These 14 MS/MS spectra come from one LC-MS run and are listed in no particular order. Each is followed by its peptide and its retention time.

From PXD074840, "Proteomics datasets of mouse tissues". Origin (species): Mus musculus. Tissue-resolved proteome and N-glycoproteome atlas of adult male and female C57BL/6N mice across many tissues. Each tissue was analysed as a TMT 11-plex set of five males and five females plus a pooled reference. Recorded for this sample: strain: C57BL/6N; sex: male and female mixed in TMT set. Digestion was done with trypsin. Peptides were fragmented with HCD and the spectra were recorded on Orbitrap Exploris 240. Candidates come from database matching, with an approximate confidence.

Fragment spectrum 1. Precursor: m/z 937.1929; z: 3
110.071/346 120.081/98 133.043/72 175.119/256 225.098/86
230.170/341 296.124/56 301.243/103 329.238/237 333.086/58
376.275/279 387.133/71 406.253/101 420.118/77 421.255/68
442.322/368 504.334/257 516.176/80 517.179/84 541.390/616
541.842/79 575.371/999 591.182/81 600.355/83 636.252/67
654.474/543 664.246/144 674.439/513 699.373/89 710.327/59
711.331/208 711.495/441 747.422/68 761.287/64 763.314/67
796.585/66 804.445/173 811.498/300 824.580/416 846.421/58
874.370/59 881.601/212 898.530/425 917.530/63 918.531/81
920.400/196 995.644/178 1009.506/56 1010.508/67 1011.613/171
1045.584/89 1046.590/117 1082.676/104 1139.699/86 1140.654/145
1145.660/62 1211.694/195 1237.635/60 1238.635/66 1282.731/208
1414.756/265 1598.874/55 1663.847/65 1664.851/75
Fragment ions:
| m/z | ion |
|---|---|
| 376.275 | y1 |
| 504.334 | y2 |
| 575.371 | y3 |
| 674.439 | y4 |
| 811.498 | y5 |
| 406.253 | y5++ |
| 898.530 | y6 |
| 1011.613 | y7 |
| 1140.654 | y8 |
| 1211.694 | y9 |
| 1282.731 | y10 |
| 329.238 | b1 |
| 442.322 | b2 |
| 541.390 | b3 |
| 654.474 | b4 |
| 711.495 | b5 |
| 824.580 | b6 |
| 881.601 | b7 |
| 995.644 | b8 |
| 1082.676 | b9 |
| 1139.699 | b10 |
| 1414.756 | b12 |
| 1598.874 | b14 |
| 301.243 | a1 |
| 796.585 | a6 |
| 225.098 | int SH |
| 333.086 | int GC[Carbamidomethyl]D |
| 420.118 | int SGC[Carbamidomethyl]D |
| 110.071 | imm H |
| 133.043 | imm C(cam) |
| 230.170 | intact tag |
Peptide call: [TMT6plex]-VLVIGLGNSGC[Carbamidomethyl]DIAAELSHVAQK[TMT6plex]
Probability correct: 99%
Probably mixed in: [TMT6plex]-ELGAFGLQVPSELGGLGLSNTQYAR (3+), giving y1 175.119, b4 600.355, b5 747.422, b6 804.445, b7 917.530, y9 1009.506, b8 1045.584
Recorded at 75.2 min

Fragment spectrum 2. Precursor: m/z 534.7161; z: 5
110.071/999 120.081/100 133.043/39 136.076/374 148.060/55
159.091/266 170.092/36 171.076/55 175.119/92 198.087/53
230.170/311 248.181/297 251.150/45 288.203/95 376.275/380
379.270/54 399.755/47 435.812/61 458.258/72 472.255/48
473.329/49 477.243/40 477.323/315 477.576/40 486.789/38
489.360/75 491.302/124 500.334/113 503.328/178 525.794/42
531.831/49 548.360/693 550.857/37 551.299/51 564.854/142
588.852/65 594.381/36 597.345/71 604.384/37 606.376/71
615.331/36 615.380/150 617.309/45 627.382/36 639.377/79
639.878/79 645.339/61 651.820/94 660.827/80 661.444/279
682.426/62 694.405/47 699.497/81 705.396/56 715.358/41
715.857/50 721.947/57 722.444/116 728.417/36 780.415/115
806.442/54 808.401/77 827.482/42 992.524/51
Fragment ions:
| m/z | ion |
|---|---|
| 376.275 | y1 |
| 491.302 | y2 |
| 705.396 | y4 |
| 531.831 | y5++ |
| 588.852 | y6++ |
| 639.377 | y7++ |
| 379.270 | b3++ |
| 435.812 | b4++ |
| 500.334 | b5++ |
| 564.854 | b6++ |
| 615.380 | b7++ |
| 606.376 | b7-H2O++ |
| 136.076 | imm Y |
| 230.170 | intact tag |
| 639.878 | y7++ isotope |
Peptide call: [TMT6plex]-GLK[TMT6plex]LEETYTNK[TMT6plex]DVDK[TMT6plex]
Probability correct: 99%
Recorded at 43.4 min

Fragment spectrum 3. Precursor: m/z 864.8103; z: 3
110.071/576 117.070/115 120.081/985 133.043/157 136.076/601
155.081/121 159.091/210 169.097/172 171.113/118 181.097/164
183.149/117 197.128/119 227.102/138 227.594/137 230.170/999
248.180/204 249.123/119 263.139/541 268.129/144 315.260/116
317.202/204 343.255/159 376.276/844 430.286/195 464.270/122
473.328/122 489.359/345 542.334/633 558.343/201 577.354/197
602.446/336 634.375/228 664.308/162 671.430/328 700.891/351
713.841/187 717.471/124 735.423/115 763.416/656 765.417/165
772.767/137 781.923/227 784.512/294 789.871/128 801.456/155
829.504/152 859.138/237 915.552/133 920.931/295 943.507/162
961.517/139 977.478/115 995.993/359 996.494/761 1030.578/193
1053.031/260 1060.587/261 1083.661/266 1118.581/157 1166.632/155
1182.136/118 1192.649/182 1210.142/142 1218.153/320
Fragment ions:
| m/z | ion |
|---|---|
| 376.276 | y1 |
| 489.359 | y2 |
| 602.446 | y3 |
| 717.471 | y4 |
| 1192.649 | y8 |
| 781.923 | y11++ |
| 317.202 | b1 |
| 430.286 | b2 |
| 558.343 | b3 |
| 671.430 | b4 |
| 784.512 | b5 |
| 915.552 | b6 |
| 1030.578 | b7 |
| 700.891 | b10++ |
| 765.417 | b11++ |
| 995.993 | b15++ |
| 634.375 | b9-H2O++ |
| 859.138 | precursor-NH3+++ |
| 230.170 | intact tag |
| 996.494 | b15++ isotope |
Peptide call: [TMT6plex]-SLQLLMDRVDEMSQDIIK[TMT6plex]
Probability correct: 99%
Recorded at 83.8 min

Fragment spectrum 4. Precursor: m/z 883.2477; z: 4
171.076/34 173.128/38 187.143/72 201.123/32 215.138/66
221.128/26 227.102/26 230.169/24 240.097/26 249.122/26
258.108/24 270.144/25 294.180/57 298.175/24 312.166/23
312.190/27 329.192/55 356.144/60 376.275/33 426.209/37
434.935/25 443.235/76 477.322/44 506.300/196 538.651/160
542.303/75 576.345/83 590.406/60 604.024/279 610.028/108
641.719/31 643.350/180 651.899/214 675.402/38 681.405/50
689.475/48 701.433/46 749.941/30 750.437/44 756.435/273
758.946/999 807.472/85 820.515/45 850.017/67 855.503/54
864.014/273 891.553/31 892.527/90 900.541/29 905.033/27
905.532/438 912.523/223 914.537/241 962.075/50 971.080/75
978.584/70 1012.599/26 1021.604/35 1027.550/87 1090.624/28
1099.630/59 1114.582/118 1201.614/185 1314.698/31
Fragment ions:
| m/z | ion |
|---|---|
| 329.192 | y3 |
| 443.235 | y4 |
| 542.303 | y5 |
| 643.350 | y6 |
| 756.435 | y7 |
| 855.503 | y8 |
| 912.523 | y9 |
| 1027.550 | y10 |
| 1114.582 | y11 |
| 1201.614 | y12 |
| 1314.698 | y13 |
| 651.899 | b7++ |
| 434.935 | b7+++ |
| 701.433 | b8++ |
| 758.946 | b9++ |
| 506.300 | b9+++ |
| 807.472 | b10++ |
| 538.651 | b10+++ |
| 864.014 | b11++ |
| 576.345 | b11+++ |
| 914.537 | b12++ |
| 610.028 | b12+++ |
| 971.080 | b13++ |
| 1021.604 | b14++ |
| 681.405 | b14+++ |
| 312.166 | y3-NH3 |
| 426.209 | y4-NH3 |
| 749.941 | b9-H2O++ |
| 750.437 | b9-NH3++ |
| 905.532 | b12-H2O++ |
| 962.075 | b13-H2O++ |
| 1012.599 | b14-H2O++ |
| 1099.630 | b16-H2O++ |
| 173.128 | int SL-CO |
| 187.143 | int LT-CO |
| 201.123 | int SL |
| 215.138 | int LT |
| 294.180 | int PLT-H2O |
| 312.190 | int PLT |
| 230.169 | intact tag |
Peptide call: [TMT6plex]-K[TMT6plex]YRIPADVDPLTITSSLSSDGVLTVNGPR
Probability correct: 99%
Recorded at 67.6 min

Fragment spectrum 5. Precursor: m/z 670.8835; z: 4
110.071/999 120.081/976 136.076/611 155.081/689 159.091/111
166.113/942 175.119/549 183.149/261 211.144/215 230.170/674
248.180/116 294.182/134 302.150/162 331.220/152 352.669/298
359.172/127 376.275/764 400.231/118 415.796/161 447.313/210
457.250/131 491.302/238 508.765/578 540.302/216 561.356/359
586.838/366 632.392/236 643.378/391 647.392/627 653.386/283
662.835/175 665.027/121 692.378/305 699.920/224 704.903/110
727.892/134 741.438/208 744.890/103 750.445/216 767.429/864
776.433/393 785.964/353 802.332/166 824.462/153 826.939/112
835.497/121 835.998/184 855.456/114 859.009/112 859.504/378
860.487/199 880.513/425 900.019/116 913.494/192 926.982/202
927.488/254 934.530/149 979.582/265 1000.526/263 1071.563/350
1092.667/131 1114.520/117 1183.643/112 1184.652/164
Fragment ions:
| m/z | ion |
|---|---|
| 376.275 | y1 |
| 447.313 | y2 |
| 561.356 | y3 |
| 632.392 | y4 |
| 586.838 | b6++ |
| 643.378 | b7++ |
| 699.920 | b8++ |
| 750.445 | b9++ |
| 785.964 | b10++ |
| 835.497 | b11++ |
| 900.019 | b12++ |
| 741.438 | b9-H2O++ |
| 934.530 | b13-H2O++ |
| 331.220 | a1 |
| 136.076 | imm Y |
| 230.170 | intact tag |
| 835.998 | b11++ isotope |
Peptide call: [TMT6plex]-ENLNK[TMT6plex]DLLTAVESYANAK[TMT6plex]
Probability correct: 99%
Recorded at 69.4 min

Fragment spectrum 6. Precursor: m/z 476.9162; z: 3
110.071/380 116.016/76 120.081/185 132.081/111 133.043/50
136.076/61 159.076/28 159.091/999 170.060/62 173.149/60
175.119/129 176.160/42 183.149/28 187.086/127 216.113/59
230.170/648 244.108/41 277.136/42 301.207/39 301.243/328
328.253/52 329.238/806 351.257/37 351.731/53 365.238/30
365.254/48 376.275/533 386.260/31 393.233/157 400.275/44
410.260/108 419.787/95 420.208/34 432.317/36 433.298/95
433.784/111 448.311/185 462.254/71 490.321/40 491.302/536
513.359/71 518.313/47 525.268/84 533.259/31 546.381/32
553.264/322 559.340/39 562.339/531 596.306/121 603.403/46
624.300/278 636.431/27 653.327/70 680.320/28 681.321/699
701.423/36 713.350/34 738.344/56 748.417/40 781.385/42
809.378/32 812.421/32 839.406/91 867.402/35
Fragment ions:
| m/z | ion |
|---|---|
| 376.275 | y1 |
| 491.302 | y2 |
| 562.339 | y3 |
| 748.417 | y4 |
| 393.233 | b1 |
| 553.264 | b2 |
| 624.300 | b3 |
| 681.321 | b4 |
| 867.402 | b5 |
| 365.238 | a1 |
| 525.268 | a2 |
| 596.306 | a3 |
| 653.327 | a4 |
| 839.406 | a5 |
| 216.113 | int GW-CO |
| 244.108 | int GW |
| 133.043 | imm C(cam) |
| 136.076 | imm Y |
| 159.091 | imm W |
| 230.170 | intact tag |
Peptide call: [TMT6plex]-YC[Carbamidomethyl]AGWADK[TMT6plex]
Probability correct: 99%
Recorded at 40.7 min

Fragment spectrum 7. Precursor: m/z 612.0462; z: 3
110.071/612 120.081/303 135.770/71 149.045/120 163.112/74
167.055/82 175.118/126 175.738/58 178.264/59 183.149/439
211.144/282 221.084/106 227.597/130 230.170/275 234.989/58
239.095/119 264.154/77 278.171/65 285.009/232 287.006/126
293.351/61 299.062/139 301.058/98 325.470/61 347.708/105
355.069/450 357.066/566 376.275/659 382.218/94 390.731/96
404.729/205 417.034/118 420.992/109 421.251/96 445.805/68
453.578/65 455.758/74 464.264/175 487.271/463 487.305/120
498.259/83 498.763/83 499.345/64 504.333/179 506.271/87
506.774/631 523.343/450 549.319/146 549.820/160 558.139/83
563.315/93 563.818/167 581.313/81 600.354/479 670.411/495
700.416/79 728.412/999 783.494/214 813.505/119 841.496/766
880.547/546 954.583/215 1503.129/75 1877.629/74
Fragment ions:
| m/z | ion |
|---|---|
| 376.275 | y1 |
| 523.343 | y2 |
| 670.411 | y3 |
| 783.494 | y4 |
| 880.547 | y5 |
| 487.271 | b2 |
| 600.354 | b3 |
| 728.412 | b4 |
| 841.496 | b5 |
| 954.583 | b6 |
| 700.416 | a4 |
| 813.505 | a5 |
| 183.149 | int LP-CO |
| 211.144 | int LP |
| 120.081 | imm F |
| 230.170 | intact tag |
Peptide call: [TMT6plex]-EQLQLLPLFFK[TMT6plex]
Probability correct: 99%
Recorded at 84.7 min

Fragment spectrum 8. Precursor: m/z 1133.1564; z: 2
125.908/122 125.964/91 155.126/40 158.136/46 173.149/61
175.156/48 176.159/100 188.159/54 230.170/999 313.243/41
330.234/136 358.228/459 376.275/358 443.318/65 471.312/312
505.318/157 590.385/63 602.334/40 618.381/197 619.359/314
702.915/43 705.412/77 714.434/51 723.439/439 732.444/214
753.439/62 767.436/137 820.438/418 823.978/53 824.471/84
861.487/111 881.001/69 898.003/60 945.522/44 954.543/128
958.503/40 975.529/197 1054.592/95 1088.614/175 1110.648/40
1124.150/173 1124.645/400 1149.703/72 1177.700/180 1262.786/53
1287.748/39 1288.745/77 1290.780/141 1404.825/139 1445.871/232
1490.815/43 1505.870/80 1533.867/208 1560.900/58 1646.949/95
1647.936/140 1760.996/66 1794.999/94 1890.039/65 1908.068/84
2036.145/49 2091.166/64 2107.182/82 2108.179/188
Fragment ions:
| m/z | ion |
|---|---|
| 376.275 | y1 |
| 505.318 | y2 |
| 619.359 | y3 |
| 732.444 | y4 |
| 861.487 | y5 |
| 975.529 | y6 |
| 1088.614 | y7 |
| 1445.871 | y8 |
| 723.439 | y8++ |
| 1560.900 | y9 |
| 1647.936 | y10 |
| 824.471 | y10++ |
| 1794.999 | y11 |
| 898.003 | y11++ |
| 1908.068 | y12 |
| 954.543 | y12++ |
| 358.228 | b1 |
| 471.312 | b2 |
| 618.381 | b3 |
| 705.412 | b4 |
| 820.438 | b5 |
| 1177.700 | b6 |
| 1290.780 | b7 |
| 1404.825 | b8 |
| 702.915 | b8++ |
| 1533.867 | b9 |
| 767.436 | b9++ |
| 1646.949 | b10 |
| 823.978 | b10++ |
| 1760.996 | b11 |
| 881.001 | b11++ |
| 1890.039 | b12 |
| 945.522 | b12++ |
| 602.334 | y3-NH3 |
| 714.434 | y4-H2O |
| 958.503 | y6-NH3 |
| 330.234 | a1 |
| 443.318 | a2 |
| 590.385 | a3 |
| 1149.703 | a6 |
| 1262.786 | a7 |
| 1505.870 | a9 |
| 1124.150 | precursor-H2O++ |
| 1124.645 | precursor-NH3++ |
| 230.170 | intact tag |
Peptide call: [TMT6plex]-QLFSDK[TMT6plex]LNEINEK[TMT6plex]
Probability correct: 99%
Recorded at 55.2 min

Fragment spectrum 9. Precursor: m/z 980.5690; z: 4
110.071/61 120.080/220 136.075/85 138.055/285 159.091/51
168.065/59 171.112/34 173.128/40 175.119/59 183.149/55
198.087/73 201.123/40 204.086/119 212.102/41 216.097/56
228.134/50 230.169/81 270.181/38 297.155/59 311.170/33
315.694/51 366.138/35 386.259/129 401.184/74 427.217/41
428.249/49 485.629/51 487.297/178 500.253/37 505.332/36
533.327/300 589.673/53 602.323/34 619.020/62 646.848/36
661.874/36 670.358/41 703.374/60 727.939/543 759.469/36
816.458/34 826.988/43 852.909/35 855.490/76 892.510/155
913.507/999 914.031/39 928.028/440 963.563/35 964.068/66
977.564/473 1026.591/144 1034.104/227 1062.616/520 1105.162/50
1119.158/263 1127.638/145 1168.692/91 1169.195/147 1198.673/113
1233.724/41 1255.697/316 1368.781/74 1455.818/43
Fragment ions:
| m/z | ion |
|---|---|
| 175.119 | y1 |
| 487.297 | y4 |
| 602.323 | y5 |
| 703.374 | y6 |
| 816.458 | y7 |
| 913.507 | y8 |
| 1026.591 | y9 |
| 1127.638 | y10 |
| 1198.673 | y11 |
| 1255.697 | y12 |
| 1368.781 | y13 |
| 1455.818 | y14 |
| 386.259 | b2 |
| 533.327 | b3 |
| 855.490 | b6 |
| 727.939 | b9++ |
| 826.988 | b11++ |
| 892.510 | b12++ |
| 928.028 | b13++ |
| 977.564 | b14++ |
| 1034.104 | b15++ |
| 1062.616 | b16++ |
| 1119.158 | b17++ |
| 1168.692 | b18++ |
| 505.332 | a3 |
| 171.112 | int AV |
| 173.128 | int SL-CO |
| 198.087 | int QS-H2O |
| 201.123 | int SL |
| 216.097 | int QS |
| 228.134 | int VQ |
| 270.181 | int VIG |
| 401.184 | int PTMA |
| 427.217 | int PITD |
| 428.249 | int LVQS |
| 500.253 | int PTMAV |
| 120.080 | imm F |
| 230.169 | intact tag |
| 1169.195 | b18++ isotope |
Peptide call: [TMT6plex]-GVFPPQLEK[TMT6plex]PTMAVIGLVQSLGATIPITDLQAR
Probability correct: 99%
Recorded at 97.4 min

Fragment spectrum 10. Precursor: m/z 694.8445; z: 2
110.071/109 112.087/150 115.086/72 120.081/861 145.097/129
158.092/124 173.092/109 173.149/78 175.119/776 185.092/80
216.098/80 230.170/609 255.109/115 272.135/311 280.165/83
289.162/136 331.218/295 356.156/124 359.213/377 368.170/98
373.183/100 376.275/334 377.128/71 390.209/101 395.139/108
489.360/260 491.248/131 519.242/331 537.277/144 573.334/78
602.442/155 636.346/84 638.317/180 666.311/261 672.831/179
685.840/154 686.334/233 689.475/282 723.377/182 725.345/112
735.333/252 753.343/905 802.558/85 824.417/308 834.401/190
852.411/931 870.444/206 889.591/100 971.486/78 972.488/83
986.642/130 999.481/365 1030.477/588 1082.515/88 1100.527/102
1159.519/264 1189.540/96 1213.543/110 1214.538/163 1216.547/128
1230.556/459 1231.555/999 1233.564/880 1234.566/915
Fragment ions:
| m/z | ion |
|---|---|
| 175.119 | y1 |
| 289.162 | y2 |
| 390.209 | y3 |
| 537.277 | y4 |
| 636.346 | y5 |
| 723.377 | y6 |
| 870.444 | y7 |
| 1030.477 | y8 |
| 359.213 | b1 |
| 519.242 | b2 |
| 666.311 | b3 |
| 753.343 | b4 |
| 852.411 | b5 |
| 999.481 | b6 |
| 1100.527 | b7 |
| 158.092 | y1-NH3 |
| 272.135 | y2-NH3 |
| 373.183 | y3-NH3 |
| 735.333 | b4-H2O |
| 834.401 | b5-H2O |
| 1082.515 | b7-H2O |
| 331.218 | a1 |
| 491.248 | a2 |
| 638.317 | a3 |
| 725.345 | a4 |
| 824.417 | a5 |
| 971.486 | a6 |
| 685.840 | precursor-H2O++ |
| 686.334 | precursor-NH3++ |
| 216.098 | int TN |
| 377.128 | int C[Carbamidomethyl]FS-H2O |
| 395.139 | int C[Carbamidomethyl]FS |
| 112.087 | imm R-NH3 |
| 120.081 | imm F |
| 230.170 | intact tag |
| 972.488 | a6 isotope |
Peptide call: [TMT6plex]-EC[Carbamidomethyl]FSVFTNR
Probability correct: 99%
Recorded at 47.4 min

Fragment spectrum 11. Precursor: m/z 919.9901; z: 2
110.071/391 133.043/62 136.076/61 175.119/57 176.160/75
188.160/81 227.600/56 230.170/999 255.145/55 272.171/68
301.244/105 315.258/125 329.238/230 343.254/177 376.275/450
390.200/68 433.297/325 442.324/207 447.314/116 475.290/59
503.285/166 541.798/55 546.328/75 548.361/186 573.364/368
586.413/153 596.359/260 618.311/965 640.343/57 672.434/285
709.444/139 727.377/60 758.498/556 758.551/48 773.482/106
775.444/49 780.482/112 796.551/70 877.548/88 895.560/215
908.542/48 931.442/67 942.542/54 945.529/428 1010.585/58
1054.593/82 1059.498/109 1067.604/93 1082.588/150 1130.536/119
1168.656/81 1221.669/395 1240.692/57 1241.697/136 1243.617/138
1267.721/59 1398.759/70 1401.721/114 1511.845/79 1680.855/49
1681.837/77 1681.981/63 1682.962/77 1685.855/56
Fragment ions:
| m/z | ion |
|---|---|
| 376.275 | y1 |
| 433.297 | y2 |
| 596.359 | y3 |
| 709.444 | y4 |
| 780.482 | y5 |
| 908.542 | y6 |
| 1221.669 | y9 |
| 343.254 | b1 |
| 503.285 | b2 |
| 618.311 | b3 |
| 931.442 | b6 |
| 1059.498 | b7 |
| 1130.536 | b8 |
| 1243.617 | b9 |
| 315.258 | a1 |
| 475.290 | a2 |
| 133.043 | imm C(cam) |
| 136.076 | imm Y |
| 230.170 | intact tag |
Peptide call: [TMT6plex]-LC[Carbamidomethyl]DPSEQALYGK[TMT6plex]
Probability correct: 99%
Recorded at 46.3 min

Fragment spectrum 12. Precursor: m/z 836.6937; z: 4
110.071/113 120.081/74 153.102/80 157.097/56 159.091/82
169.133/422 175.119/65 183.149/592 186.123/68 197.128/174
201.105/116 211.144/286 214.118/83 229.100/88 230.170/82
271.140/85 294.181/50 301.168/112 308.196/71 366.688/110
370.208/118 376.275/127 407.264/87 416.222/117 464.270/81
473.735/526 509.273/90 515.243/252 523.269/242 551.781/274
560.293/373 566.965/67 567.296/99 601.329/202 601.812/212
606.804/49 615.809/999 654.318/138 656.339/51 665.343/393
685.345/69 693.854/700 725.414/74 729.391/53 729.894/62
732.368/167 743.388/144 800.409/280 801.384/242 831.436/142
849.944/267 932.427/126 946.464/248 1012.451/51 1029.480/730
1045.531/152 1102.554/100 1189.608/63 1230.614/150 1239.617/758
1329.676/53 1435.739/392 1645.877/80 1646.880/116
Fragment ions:
| m/z | ion |
|---|---|
| 175.119 | y1 |
| 654.318 | y6 |
| 801.384 | y7 |
| 932.427 | y8 |
| 1029.480 | y9 |
| 515.243 | y9++ |
| 1239.617 | y11 |
| 1435.739 | y13 |
| 1645.877 | y15 |
| 464.270 | b2 |
| 601.329 | b3 |
| 301.168 | b3++ |
| 732.368 | b4 |
| 366.688 | b4++ |
| 831.436 | b5 |
| 416.222 | b5++ |
| 946.464 | b6 |
| 473.735 | b6++ |
| 1045.531 | b7 |
| 523.269 | b7++ |
| 1102.554 | b8 |
| 551.781 | b8++ |
| 1230.614 | b9 |
| 615.809 | b9++ |
| 1329.676 | b10 |
| 665.343 | b10++ |
| 693.854 | b11++ |
| 743.388 | b12++ |
| 800.409 | b13++ |
| 849.944 | b14++ |
| 1012.451 | y9-NH3 |
| 606.804 | b9-H2O++ |
| 656.339 | b10-H2O++ |
| 685.345 | b11-NH3++ |
| 157.097 | int VG |
| 169.133 | int VP-CO |
| 183.149 | int PI-CO |
| 186.123 | int VN-CO |
| 197.128 | int VP |
| 201.105 | int PM-CO |
| 211.144 | int PI |
| 214.118 | int VN |
| 229.100 | int PM |
| 271.140 | int GVN |
| 294.181 | int PVP |
| 308.196 | int PIP |
| 370.208 | int VGVN |
| 407.264 | int VPIP |
| 110.071 | imm H |
| 120.081 | imm F |
| 230.170 | intact tag |
| 1646.880 | y15 isotope |
Peptide call: [TMT6plex]-YAHMVDVGQVGVNVPIPVPLPMFSFTGSR
Probability correct: 99%
Recorded at 85.6 min

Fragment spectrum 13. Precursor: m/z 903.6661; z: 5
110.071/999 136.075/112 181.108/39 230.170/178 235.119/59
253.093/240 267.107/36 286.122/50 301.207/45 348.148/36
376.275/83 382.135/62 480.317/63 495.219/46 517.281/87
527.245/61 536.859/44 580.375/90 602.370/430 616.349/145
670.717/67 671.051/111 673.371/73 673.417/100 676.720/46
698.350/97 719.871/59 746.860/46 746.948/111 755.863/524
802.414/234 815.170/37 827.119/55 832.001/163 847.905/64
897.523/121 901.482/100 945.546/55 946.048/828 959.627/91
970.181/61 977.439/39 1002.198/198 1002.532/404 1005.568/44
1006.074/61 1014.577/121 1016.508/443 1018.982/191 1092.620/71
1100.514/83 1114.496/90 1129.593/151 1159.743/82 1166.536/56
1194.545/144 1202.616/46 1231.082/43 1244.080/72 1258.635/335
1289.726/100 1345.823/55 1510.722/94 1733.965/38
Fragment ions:
| m/z | ion |
|---|---|
| 376.275 | y1 |
| 602.370 | y3 |
| 959.627 | y4 |
| 480.317 | y4++ |
| 536.859 | y5++ |
| 1159.743 | y6 |
| 580.375 | y6++ |
| 1345.823 | y7 |
| 673.417 | y7++ |
| 746.948 | y8++ |
| 832.001 | y10++ |
| 897.523 | y11++ |
| 946.048 | y12++ |
| 1014.577 | y13++ |
| 676.720 | y13+++ |
| 1092.620 | y15++ |
| 1002.198 | y23+++ |
| 301.207 | b1 |
| 517.281 | b3 |
| 616.349 | b4 |
| 673.371 | b5 |
| 802.414 | b6 |
| 901.482 | b7 |
| 1016.508 | b8 |
| 1129.593 | b9 |
| 1258.635 | b10 |
| 698.350 | b11++ |
| 1510.722 | b12 |
| 755.863 | b12++ |
| 847.905 | b14++ |
| 1018.982 | b18++ |
| 1100.514 | b19++ |
| 1194.545 | b21++ |
| 1244.080 | b22++ |
| 1005.568 | y13-H2O++ |
| 746.860 | b12-H2O++ |
| 235.119 | int HP |
| 253.093 | int HD |
| 267.107 | int EH |
| 286.122 | int PMG |
| 382.135 | int EHD |
| 495.219 | int DLEH |
| 527.245 | int PSLGGD |
| 110.071 | imm H |
| 136.075 | imm Y |
| 230.170 | intact tag |
| 1002.532 | y23+++ isotope |
| 1006.074 | y13-H2O++ isotope |
Peptide call: [TMT6plex]-ASEVGEVDLEHDPSLGGDYMGVHPMGLFWSLK[TMT6plex]PEK[TMT6plex]
Probability correct: 99%
Recorded at 72.1 min

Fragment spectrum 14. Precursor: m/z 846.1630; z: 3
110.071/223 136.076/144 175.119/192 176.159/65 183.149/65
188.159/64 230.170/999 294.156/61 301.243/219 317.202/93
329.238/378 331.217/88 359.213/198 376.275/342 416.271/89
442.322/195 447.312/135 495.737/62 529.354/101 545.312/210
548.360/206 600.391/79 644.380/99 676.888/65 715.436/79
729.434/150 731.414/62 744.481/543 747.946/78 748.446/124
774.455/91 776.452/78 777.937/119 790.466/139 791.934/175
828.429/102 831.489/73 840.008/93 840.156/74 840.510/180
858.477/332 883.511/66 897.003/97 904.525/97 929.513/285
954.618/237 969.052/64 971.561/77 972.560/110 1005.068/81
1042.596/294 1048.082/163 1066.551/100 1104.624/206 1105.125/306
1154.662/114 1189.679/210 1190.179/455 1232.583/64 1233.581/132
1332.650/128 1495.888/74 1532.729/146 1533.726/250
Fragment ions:
| m/z | ion |
|---|---|
| 376.275 | y1 |
| 447.312 | y2 |
| 548.360 | y3 |
| 744.481 | y5 |
| 954.618 | y7 |
| 747.946 | y12++ |
| 840.008 | y14++ |
| 904.525 | y15++ |
| 969.052 | y16++ |
| 1048.082 | y18++ |
| 1104.624 | y19++ |
| 329.238 | b1 |
| 442.322 | b2 |
| 529.354 | b3 |
| 600.391 | b4 |
| 729.434 | b5 |
| 858.477 | b6 |
| 929.513 | b7 |
| 1042.596 | b8 |
| 676.888 | b11++ |
| 791.934 | b13++ |
| 897.003 | b15++ |
| 831.489 | y14-NH3++ |
| 301.243 | a1 |
| 840.156 | precursor-H2O+++ |
| 230.170 | intact tag |
| 748.446 | y12++ isotope |
| 840.510 | y14++ isotope |
| 1105.125 | y19++ isotope |
Peptide call: [TMT6plex]-VISAEEALPGRTEPIPVTAK[TMT6plex]
Probability correct: 99%
Recorded at 52.2 min